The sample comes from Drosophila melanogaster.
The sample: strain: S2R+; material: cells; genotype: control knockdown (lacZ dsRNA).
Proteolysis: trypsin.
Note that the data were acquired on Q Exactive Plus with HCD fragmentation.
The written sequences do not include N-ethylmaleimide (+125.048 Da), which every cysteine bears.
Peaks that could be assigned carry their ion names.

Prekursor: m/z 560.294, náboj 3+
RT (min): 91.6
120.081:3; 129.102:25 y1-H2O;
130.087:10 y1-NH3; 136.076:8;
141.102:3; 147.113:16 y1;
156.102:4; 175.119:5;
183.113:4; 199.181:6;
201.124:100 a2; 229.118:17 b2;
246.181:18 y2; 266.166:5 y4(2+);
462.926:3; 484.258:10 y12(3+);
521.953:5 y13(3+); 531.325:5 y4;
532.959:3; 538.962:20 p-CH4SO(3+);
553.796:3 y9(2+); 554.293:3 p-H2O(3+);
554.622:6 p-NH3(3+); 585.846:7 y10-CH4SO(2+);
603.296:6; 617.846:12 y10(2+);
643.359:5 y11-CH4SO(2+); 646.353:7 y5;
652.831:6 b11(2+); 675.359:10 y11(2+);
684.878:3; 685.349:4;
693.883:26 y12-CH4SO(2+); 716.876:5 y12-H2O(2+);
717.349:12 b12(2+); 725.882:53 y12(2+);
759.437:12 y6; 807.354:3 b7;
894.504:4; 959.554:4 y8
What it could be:
1. DITDKM[Oxidation]SLLDREVK - 99%
Formula: C70H123N19O26S
Calculated monoisotopic mass: 1677.8607 Da
Explained intensity: 88%
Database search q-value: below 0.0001
Measured neutral mass: 1677.860 Da